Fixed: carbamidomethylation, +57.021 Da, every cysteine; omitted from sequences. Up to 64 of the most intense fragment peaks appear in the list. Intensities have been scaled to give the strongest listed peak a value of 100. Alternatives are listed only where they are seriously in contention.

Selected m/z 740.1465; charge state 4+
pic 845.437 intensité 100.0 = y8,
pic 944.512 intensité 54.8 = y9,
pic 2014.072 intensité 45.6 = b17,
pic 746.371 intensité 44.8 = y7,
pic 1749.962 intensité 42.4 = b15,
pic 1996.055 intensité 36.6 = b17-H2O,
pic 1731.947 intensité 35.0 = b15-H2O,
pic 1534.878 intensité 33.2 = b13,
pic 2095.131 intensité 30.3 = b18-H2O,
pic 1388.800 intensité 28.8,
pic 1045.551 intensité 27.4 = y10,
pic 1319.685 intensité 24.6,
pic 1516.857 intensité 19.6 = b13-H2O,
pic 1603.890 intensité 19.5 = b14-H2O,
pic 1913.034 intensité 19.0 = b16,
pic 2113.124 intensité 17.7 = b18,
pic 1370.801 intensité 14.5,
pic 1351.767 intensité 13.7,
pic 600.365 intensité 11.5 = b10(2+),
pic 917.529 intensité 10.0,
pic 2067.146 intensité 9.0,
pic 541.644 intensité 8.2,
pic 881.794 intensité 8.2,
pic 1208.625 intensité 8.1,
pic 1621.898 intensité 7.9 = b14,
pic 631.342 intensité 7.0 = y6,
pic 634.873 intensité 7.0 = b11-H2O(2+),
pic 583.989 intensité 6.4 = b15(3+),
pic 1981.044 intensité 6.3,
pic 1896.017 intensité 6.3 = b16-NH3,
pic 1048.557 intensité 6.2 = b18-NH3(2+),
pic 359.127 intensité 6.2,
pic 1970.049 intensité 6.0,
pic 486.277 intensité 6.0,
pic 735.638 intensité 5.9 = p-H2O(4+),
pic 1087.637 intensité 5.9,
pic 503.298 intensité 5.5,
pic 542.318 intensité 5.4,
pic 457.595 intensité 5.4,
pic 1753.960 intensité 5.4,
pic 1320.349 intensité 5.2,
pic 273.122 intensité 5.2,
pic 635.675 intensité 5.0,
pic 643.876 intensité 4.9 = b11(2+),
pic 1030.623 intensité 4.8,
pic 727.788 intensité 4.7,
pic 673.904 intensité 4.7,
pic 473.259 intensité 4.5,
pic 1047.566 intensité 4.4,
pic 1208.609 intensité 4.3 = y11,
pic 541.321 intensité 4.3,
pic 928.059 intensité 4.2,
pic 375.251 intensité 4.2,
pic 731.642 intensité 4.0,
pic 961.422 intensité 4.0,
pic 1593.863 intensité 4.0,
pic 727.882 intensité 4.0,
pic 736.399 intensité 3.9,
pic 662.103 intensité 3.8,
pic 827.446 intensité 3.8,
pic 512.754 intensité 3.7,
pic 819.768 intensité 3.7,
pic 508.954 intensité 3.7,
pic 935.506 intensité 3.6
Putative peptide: RKPIHHFLGISTFSQYTVVDENAVAK
Certainty: 0.90
Mods: none | Elemental formula: C135H209N37O38 | Calculated monoisotopic mass: 2956.5559 Da | Precursor mass error: +0.3 ppm | Backbone bonds with an ion: 10 of 25 | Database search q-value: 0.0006 | Protein: Alcohol dehydrogenase 1A (ADH1A, P07327) | Position in protein: 135-160 | Protein's organism: Homo sapiens | Observed mass: 2956.557 Da | Stretches of unproven order: R1-I10, T12-F13, E21-K26

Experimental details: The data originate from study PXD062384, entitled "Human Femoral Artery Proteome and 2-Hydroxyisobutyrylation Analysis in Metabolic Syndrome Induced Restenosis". Taxon: Homo sapiens. Protease for the digest: trypsin. Spectra from timsTOF Pro. The peak lists were processed by MaxQuant, which moves fragments of known charge to their 1+ m/z.